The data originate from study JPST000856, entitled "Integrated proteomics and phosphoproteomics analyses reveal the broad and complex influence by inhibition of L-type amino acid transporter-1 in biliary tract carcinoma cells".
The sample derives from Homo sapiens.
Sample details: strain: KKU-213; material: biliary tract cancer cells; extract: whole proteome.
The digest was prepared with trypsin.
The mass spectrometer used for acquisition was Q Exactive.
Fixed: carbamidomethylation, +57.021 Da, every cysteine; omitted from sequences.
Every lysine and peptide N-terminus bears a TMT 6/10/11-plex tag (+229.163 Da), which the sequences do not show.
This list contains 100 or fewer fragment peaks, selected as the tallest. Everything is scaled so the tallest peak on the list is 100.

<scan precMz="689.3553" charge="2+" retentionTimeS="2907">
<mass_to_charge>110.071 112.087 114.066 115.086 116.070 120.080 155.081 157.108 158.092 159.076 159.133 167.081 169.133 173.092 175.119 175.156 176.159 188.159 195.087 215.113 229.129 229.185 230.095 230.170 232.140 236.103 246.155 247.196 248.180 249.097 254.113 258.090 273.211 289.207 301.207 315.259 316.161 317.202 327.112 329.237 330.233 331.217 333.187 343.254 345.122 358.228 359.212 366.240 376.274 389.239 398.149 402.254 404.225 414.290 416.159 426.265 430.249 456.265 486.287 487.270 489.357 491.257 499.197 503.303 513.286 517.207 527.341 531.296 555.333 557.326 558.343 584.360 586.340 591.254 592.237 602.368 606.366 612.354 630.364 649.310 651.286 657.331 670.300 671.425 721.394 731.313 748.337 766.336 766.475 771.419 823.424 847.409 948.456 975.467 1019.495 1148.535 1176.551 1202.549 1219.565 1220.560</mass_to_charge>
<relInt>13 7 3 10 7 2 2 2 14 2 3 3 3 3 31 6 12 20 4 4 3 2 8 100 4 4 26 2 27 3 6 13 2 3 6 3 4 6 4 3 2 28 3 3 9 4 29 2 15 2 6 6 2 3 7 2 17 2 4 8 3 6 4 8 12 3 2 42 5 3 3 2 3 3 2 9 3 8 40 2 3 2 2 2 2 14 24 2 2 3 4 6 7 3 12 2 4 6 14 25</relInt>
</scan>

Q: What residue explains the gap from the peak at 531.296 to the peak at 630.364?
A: The residue matching the gap of 99.068 is valine (V), residue mass 99.068.

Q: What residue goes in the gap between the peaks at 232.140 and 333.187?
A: Between the peaks lies a gap of 101.047, matching threonine (T), for which the residue mass is 101.048.

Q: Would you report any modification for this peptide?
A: No, none to report.

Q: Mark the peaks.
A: 112.087 (R-NH3 immonium) | 157.108 (y1-H2O) | 158.092 (y1-NH3) | 175.119 (y1) | 215.113 (y2-NH3) | 230.170 (intact tag) | 232.140 (y2) | 316.161 (y3-NH3) | 327.112 (PCS-H2O internal) | 331.217 (a1) | 333.187 (y3) | 345.122 (PCS internal) | 359.212 (b1) | 402.254 (a2) | 404.225 (y4) | 416.159 (PCSA internal) | 430.249 (b2) | 491.257 (y5) | 503.303 (a3) | 513.286 (b3-H2O) | 517.207 (PCSAT internal) | 531.296 (b3) | 602.368 (a4) | 612.354 (b4-H2O) | 630.364 (b4) | 651.286 (y6) | 731.313 (y7-NH3) | 748.337 (y7) | 847.409 (y8) | 948.456 (y9) | 1019.495 (y10)

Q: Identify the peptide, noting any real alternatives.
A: EATVPCSATGR [99%]
Further peaks fit a co-eluting peptide: QQAVDETK (2+), giving 376.274 (y1) | 486.287 (b2) | 557.326 (b3) | 606.366 (y3) | 721.394 (y4) | 771.419 (b5)